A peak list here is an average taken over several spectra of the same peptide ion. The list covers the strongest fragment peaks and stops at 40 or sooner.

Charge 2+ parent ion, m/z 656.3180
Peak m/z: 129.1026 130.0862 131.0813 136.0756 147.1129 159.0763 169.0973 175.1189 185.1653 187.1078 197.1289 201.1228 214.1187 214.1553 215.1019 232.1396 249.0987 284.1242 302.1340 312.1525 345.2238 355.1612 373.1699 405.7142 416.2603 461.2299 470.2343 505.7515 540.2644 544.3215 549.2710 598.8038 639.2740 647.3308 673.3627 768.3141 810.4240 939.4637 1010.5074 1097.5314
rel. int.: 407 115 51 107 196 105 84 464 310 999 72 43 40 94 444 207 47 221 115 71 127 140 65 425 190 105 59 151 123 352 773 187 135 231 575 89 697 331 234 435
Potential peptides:
1. DVSAEHEQALGR, 99%
Mods: none
Molecular formula: C53H86N18O21
Calculated monoisotopic mass: 1310.6215 Da
Taxon: Escherichia coli
Stretches of unproven order: none
Assignments: 131.0813 int SA-CO, 159.0763 int SA, 175.1189 y1, 187.1078 a2, 215.1019 b2, 232.1396 y2, 284.1242 b3-H2O, 302.1340 b3, 345.2238 y3, 355.1612 b4-H2O, 373.1699 b4, 405.7142 y7^2, 416.2603 y4, 461.2299 y8-H2O^2, 470.2343 y8^2, 505.7515 y9^2, 540.2644 y10-H2O^2, 544.3215 y5, 549.2710 y10^2, 598.8038 y11^2, 639.2740 b6, 673.3627 y6, 768.3141 b7, 810.4240 y7, 939.4637 y8, 1010.5074 y9, 1097.5314 y10

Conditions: Sampled organism(s): Escherichia coli. The peptide ions were fragmented by HCD.